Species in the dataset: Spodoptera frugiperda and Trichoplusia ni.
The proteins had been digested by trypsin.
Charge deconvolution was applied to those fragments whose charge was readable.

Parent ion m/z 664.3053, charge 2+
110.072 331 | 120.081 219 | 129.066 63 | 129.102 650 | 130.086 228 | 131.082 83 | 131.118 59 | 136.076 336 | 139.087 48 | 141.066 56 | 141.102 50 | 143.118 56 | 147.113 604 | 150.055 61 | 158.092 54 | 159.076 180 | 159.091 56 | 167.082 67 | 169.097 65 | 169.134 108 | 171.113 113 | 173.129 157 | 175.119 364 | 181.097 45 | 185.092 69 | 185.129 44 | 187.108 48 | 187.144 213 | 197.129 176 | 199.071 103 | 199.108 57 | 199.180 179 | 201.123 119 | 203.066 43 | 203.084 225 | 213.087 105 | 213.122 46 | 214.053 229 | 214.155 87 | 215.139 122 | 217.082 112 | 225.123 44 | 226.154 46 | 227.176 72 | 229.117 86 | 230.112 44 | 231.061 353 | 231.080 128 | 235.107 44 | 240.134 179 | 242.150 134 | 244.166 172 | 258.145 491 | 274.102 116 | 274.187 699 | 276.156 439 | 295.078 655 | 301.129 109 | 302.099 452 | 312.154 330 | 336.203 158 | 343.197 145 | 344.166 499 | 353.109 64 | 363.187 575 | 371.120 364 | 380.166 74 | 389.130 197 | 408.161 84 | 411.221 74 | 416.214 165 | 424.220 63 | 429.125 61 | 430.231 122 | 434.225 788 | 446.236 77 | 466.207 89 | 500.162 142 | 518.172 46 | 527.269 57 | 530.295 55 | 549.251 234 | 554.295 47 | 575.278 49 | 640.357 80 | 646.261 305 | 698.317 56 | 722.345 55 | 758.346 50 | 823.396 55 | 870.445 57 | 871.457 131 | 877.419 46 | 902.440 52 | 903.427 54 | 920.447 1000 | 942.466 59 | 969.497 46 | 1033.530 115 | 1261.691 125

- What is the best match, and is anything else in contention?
    M[Oxidation]M[Oxidation]IPTFEGDVR | 0.99

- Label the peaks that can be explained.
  {"175.119": "y1", "274.187": "y2", "446.236": "y4", "575.278": "y5", "722.345": "y6", "823.396": "y7", "920.447": "y8", "1033.530": "y9", "295.078": "b2", "408.161": "b3", "158.092": "y1-NH3", "902.440": "y8-H2O", "903.427": "y8-NH3", "231.080": "b2-CH4SO", "344.166": "b3-CH4SO", "380.166": "a3", "302.099": "int. EGD", "120.081": "F immonium"}

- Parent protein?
  Protein kinase C-binding protein 1 isoform X1 (LOC118262204, A0A9R0EWL2, Spodoptera frugiperda), residues 758 to 768; number of other genes with the same peptide: 1.

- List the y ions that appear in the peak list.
  y1, y2, y4, y5, y6, y7, y8 and y9.

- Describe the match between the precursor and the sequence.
  The m/z should be 664.3047 in theory, so the error is +0.9 ppm.